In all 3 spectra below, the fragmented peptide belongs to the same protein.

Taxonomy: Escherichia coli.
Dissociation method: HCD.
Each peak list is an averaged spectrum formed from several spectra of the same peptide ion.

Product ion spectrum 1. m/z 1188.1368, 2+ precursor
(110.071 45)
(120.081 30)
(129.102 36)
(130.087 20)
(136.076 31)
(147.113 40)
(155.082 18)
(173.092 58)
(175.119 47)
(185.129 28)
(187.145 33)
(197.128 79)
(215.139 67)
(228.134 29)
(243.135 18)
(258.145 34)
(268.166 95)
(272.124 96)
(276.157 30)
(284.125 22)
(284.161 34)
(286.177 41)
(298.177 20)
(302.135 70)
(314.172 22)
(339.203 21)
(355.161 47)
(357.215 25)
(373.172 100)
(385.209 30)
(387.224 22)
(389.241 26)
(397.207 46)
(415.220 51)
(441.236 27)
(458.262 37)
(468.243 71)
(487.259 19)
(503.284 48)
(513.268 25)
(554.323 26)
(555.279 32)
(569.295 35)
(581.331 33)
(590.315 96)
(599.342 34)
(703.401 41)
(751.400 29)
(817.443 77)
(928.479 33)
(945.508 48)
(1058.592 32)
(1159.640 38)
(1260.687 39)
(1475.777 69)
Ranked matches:
1. LTAEALTSISQTTLQNLSNLEK 99%
Assignments:
(110.071 45) unassigned
(120.081 30) unassigned
(129.102 36) y1-H2O
(130.087 20) y1-NH3
(136.076 31) unassigned
(147.113 40) y1
(155.082 18) internal TA-H2O
(173.092 58) internal TA
(175.119 47) unassigned
(185.129 28) internal AL
(187.145 33) a2
(197.128 79) b2-H2O
(215.139 67) b2
(228.134 29) internal NL
(243.135 18) internal LE
(258.145 34) y2-H2O
(268.166 95) b3-H2O
(272.124 96) internal AEA
(276.157 30) y2
(284.125 22) internal TAE-H2O
(284.161 34) unassigned
(286.177 41) b3
(298.177 20) unassigned
(302.135 70) internal TAE
(314.172 22) internal EAL
(339.203 21) unassigned
(355.161 47) unassigned
(357.215 25) unassigned
(373.172 100) internal TAEA
(385.209 30) internal AEAL
(387.224 22) a4
(389.241 26) y3
(397.207 46) b4-H2O
(415.220 51) b4
(441.236 27) unassigned
(458.262 37) unassigned
(468.243 71) b5-H2O
(487.259 19) unassigned
(503.284 48) y4
(513.268 25) unassigned
(554.323 26) unassigned
(555.279 32) unassigned
(569.295 35) unassigned
(581.331 33) b6-H2O
(590.315 96) y5
(599.342 34) b6
(703.401 41) y6
(751.400 29) unassigned
(817.443 77) y7
(928.479 33) y8-NH3
(945.508 48) y8
(1058.592 32) y9
(1159.640 38) y10
(1260.687 39) y11
(1475.777 69) y13

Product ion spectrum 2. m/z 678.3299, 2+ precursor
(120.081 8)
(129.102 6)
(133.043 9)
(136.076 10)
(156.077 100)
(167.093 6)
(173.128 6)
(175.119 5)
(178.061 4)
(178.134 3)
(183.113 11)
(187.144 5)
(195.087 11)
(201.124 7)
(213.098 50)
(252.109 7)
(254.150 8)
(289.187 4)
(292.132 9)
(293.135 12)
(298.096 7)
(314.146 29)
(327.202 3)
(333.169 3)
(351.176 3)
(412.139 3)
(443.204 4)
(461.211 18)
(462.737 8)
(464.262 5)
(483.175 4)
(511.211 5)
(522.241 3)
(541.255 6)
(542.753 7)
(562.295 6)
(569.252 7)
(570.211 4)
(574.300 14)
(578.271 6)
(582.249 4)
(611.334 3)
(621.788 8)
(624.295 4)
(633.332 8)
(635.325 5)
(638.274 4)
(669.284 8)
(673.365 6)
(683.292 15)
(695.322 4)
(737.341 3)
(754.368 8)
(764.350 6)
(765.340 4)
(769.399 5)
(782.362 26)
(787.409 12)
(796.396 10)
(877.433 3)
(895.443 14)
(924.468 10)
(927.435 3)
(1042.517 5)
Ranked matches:
1. LSAC[+57.0215]HNVLFTGH 99%
Assignments:
(120.081 8) imm. F
(129.102 6) unassigned
(133.043 9) imm. C(cam)
(136.076 10) unassigned
(156.077 100) y1
(167.093 6) unassigned
(173.128 6) a2
(175.119 5) unassigned
(178.061 4) unassigned
(178.134 3) unassigned
(183.113 11) b2-H2O
(187.144 5) unassigned
(195.087 11) y2-H2O
(201.124 7) b2
(213.098 50) y2
(252.109 7) internal HN
(254.150 8) b3-H2O
(289.187 4) unassigned
(292.132 9) unassigned
(293.135 12) unassigned
(298.096 7) internal C[+57.0215]H
(314.146 29) y3
(327.202 3) internal NVL
(333.169 3) unassigned
(351.176 3) internal HNV
(412.139 3) internal C[+57.0215]HN
(443.204 4) y4-H2O
(461.211 18) y4
(462.737 8) y8²⁺
(464.262 5) internal HNVL
(483.175 4) internal AC[+57.0215]HN
(511.211 5) internal C[+57.0215]HNV
(522.241 3) unassigned
(541.255 6) a5
(542.753 7) y9²⁺
(562.295 6) unassigned
(569.252 7) b5
(570.211 4) unassigned
(574.300 14) y5
(578.271 6) y10²⁺
(582.249 4) unassigned
(611.334 3) unassigned
(621.788 8) y11²⁺
(624.295 4) unassigned
(633.332 8) unassigned
(635.325 5) unassigned
(638.274 4) unassigned
(669.284 8) unassigned
(673.365 6) y6
(683.292 15) b6
(695.322 4) unassigned
(737.341 3) unassigned
(754.368 8) a7
(764.350 6) b7-H2O
(765.340 4) b7-NH3
(769.399 5) y7-H2O
(782.362 26) b7
(787.409 12) y7
(796.396 10) unassigned
(877.433 3) b8-H2O
(895.443 14) b8
(924.468 10) y8
(927.435 3) unassigned
(1042.517 5) b9

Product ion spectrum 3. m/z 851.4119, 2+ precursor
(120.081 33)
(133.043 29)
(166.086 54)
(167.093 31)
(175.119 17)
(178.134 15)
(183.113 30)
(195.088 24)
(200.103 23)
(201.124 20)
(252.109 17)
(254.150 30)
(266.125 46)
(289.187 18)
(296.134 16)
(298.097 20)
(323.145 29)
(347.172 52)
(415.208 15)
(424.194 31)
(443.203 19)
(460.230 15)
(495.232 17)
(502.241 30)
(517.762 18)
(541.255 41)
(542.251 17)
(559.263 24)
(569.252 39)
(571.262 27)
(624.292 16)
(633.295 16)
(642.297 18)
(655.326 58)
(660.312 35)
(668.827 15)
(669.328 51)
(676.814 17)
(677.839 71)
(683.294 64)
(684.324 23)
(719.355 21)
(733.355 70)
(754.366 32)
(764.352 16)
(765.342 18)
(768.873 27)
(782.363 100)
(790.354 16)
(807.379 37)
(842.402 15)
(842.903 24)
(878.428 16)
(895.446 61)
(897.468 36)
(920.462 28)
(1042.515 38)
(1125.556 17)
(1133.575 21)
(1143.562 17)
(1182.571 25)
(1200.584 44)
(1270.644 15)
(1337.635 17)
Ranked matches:
1. LSAC[+57.0215]HNVLFTGHQAF 99%
Assignments:
(120.081 33) imm. F
(133.043 29) imm. C(cam)
(166.086 54) y1
(167.093 31) internal GH-CO
(175.119 17) unassigned
(178.134 15) unassigned
(183.113 30) b2-H2O
(195.088 24) internal GH
(200.103 23) internal QA
(201.124 20) b2
(252.109 17) internal HN
(254.150 30) b3-H2O
(266.125 46) internal HQ
(289.187 18) unassigned
(296.134 16) internal TGH
(298.097 20) internal C[+57.0215]H
(323.145 29) internal GHQ
(347.172 52) y3-H2O
(415.208 15) unassigned
(424.194 31) internal TGHQ
(443.203 19) internal FTGH
(460.230 15) unassigned
(495.232 17) unassigned
(502.241 30) y4
(517.762 18) unassigned
(541.255 41) a5
(542.251 17) a5 iso1
(559.263 24) y5
(569.252 39) b5
(571.262 27) unassigned
(624.292 16) unassigned
(633.295 16) unassigned
(642.297 18) y6-H2O
(655.326 58) unassigned
(660.312 35) y6
(668.827 15) unassigned
(669.328 51) b12²⁺
(676.814 17) unassigned
(677.839 71) unassigned
(683.294 64) b6
(684.324 23) unassigned
(719.355 21) unassigned
(733.355 70) b13²⁺
(754.366 32) a7
(764.352 16) b7-H2O
(765.342 18) b7-NH3
(768.873 27) b14²⁺
(782.363 100) b7
(790.354 16) y7-NH3
(807.379 37) y7
(842.402 15) precursor-H2O²⁺
(842.903 24) precursor-NH3²⁺
(878.428 16) b8-NH3
(895.446 61) b8
(897.468 36) unassigned
(920.462 28) y8
(1042.515 38) b9
(1125.556 17) b10-H2O
(1133.575 21) y10
(1143.562 17) b10
(1182.571 25) b11-H2O
(1200.584 44) b11
(1270.644 15) y11
(1337.635 17) b12

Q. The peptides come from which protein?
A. D-lactate dehydrogenase (ldhA, P52643).

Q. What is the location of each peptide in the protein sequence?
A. LSACHNVLFTGH (284-295), LSACHNVLFTGHQAF (284-298), LTAEALTSISQTTLQNLSNLEK (299-320).

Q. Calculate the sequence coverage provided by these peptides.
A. 37/329 residues (11%).